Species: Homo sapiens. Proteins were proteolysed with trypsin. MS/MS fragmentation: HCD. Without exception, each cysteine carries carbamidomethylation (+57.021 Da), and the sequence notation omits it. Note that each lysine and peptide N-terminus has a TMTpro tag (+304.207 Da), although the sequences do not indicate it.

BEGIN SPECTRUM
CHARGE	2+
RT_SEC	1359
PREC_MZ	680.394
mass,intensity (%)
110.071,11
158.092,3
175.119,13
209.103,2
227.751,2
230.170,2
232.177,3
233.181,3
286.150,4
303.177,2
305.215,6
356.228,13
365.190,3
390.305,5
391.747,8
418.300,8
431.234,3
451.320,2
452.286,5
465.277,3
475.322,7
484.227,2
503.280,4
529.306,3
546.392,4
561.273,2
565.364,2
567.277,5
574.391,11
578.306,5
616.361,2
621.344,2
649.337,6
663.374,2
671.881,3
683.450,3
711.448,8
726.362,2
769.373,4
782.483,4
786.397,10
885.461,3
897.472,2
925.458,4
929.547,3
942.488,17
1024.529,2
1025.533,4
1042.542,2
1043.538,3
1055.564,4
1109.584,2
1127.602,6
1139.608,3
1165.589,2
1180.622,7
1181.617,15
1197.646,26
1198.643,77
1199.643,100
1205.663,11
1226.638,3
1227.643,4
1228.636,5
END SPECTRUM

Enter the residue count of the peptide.
9 residues.

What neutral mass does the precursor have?
1358.773 Da; that is (m/z − 1.00728) times 2.

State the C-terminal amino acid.
Arginine, symbol R.

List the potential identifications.
* IGVHAFQQR - firm

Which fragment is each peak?
110.071 = imm. H | 158.092 = y1-NH3 | 175.119 = y1 | 286.150 = y2-NH3 | 303.177 = y2 | 305.215 = cleaved tag | 356.228 = b4++ | 365.190 = internal-GVHA | 390.305 = a1 | 391.747 = b5++ | 418.300 = b1 | 431.234 = y3 | 465.277 = b6++ | 475.322 = b2 | 484.227 = internal-HAFQ | 529.306 = b7++ | 546.392 = a3 | 561.273 = y4-NH3 | 574.391 = b3 | 578.306 = y4 | 649.337 = y5 | 671.881 = precursor-NH3++ | 683.450 = a4 | 711.448 = b4 | 769.373 = y6-NH3 | 782.483 = b5 | 786.397 = y6 | 885.461 = y7 | 925.458 = y8-NH3 | 929.547 = b6 | 942.488 = y8

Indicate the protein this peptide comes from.
Ubiquitin-like protein ISG15 (ISG15, P05161), residues 36 to 44.

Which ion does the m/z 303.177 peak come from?
Ion: y2. m/z: 303.177. Corresponds to the last 2 residues (QR), charge 1+.

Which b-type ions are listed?
b1, b2, b3, b4, b5, b6 and b7.